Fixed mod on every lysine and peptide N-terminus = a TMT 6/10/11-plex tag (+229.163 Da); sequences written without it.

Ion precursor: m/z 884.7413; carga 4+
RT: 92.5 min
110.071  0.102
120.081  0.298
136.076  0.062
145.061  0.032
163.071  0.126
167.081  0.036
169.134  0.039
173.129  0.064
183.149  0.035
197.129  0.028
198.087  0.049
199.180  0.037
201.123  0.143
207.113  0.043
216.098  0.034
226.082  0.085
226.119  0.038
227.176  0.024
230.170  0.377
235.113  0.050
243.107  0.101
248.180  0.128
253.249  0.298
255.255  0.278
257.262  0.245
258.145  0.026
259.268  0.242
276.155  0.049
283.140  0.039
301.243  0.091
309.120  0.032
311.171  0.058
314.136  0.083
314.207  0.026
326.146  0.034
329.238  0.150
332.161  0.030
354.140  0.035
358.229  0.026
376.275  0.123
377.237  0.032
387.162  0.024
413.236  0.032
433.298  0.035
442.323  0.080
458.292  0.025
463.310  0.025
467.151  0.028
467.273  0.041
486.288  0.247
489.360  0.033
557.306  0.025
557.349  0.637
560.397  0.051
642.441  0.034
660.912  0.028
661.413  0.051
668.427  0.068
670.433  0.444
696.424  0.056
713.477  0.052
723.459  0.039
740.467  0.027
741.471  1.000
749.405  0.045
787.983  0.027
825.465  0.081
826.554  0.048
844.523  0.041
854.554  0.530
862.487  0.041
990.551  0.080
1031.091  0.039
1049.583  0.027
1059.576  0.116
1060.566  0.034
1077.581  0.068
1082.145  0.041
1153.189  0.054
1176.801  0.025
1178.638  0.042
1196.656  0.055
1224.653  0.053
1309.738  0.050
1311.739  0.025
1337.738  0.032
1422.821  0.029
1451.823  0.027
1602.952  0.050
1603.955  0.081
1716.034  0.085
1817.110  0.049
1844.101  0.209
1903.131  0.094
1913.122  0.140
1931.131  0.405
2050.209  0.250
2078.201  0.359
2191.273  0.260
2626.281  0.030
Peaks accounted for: 163.071: y2 +SG, 276.155: y3 +L, 329.238: b1 +V, 442.323: b2 +L, 557.349: b3 +D, 670.433: b4 +L, 741.471: b5 +A, 854.554: b6 +I, 660.912: b10++, 1602.952: b13 +PGQ, 1716.034: b14 +I, 1844.101: b15 +Q, 1931.131: b16 +S, 2078.201: b17 +F, 2191.273: b18 +L, 145.061: y2-H2O, 258.145: y3-H2O, 723.459: b5-H2O, 1913.122: b16-H2O, 1031.091: b17-NH3++, 301.243: a1, 642.441: a4, 713.477: a5, 826.554: a6, 1903.131: a16, 2050.209: a17, 169.134: internal PV-CO, 173.129: internal LS-CO, 197.129: internal PV, 198.087: internal QS-H2O, 199.180: internal LL-CO, 201.123: internal LS, 216.098: internal QS, 227.176: internal LL, 243.107: internal NQ, 283.140: internal PGQ, 311.171: internal PVN, 314.207: internal LLS, 387.162: internal SGNQ, 413.236: internal LDLA, 467.273: internal PVNR, 120.081: immonium F, 230.170: tag ion, 1603.955: b13 13C
Best match: VLDLAIPVNRPGQIQSFLLSGNQNQQSILSG - toss-up; or VLDLAIPVNRPGQLQSFLLSGNQNQQSILSG - toss-up
Leucine and isoleucine cannot be told apart here.
Measured neutral mass: 3534.936 Da

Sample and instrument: The sample was sourced from Lathyrus oleraceus subsp. oleraceus. Proteolysis: trypsin. The peptides were measured on Q Exactive.